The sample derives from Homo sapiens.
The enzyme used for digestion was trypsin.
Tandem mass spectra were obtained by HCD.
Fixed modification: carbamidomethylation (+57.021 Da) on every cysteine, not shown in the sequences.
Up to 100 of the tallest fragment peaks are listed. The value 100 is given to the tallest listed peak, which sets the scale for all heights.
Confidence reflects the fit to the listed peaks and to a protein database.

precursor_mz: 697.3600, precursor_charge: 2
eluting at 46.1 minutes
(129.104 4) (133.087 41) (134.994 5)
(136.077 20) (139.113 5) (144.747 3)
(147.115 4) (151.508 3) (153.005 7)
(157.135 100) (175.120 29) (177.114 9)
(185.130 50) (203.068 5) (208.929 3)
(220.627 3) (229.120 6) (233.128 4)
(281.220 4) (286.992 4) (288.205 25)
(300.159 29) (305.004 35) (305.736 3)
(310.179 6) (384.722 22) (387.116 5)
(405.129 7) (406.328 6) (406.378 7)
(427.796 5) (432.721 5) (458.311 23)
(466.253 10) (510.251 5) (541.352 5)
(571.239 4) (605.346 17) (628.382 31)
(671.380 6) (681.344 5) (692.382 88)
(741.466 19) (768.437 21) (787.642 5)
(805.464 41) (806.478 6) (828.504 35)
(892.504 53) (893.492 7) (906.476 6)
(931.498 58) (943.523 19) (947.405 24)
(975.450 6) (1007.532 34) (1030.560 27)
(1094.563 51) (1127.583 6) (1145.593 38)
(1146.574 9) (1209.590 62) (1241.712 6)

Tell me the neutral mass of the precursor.
First m/z − 1.00728, then × 2: 1392.705 Da.

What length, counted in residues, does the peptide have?
The peptide has 13 residues.

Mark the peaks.
157.135 (a2) | 175.120 (y1) | 185.130 (b2) | 203.068 (internal DS) | 229.120 (internal LD) | 288.205 (y2) | 300.159 (b3) | 405.129 (internal DSDS) | 458.311 (y4) | 541.352 (y5-CH4SO) | 571.239 (b6-H2O) | 605.346 (y5) | 628.382 (y6-CH4SO) | 692.382 (y6) | 741.466 (y7-CH4SO) | 805.464 (y7) | 828.504 (y8-CH4SO) | 892.504 (y8) | 943.523 (y9-CH4SO) | 1007.532 (y9) | 1030.560 (y10-CH4SO) | 1094.563 (y10) | 1145.593 (y11-CH4SO) | 1209.590 (y11)

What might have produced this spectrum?
* ALDSDSLSM(ox)AVLR | 99%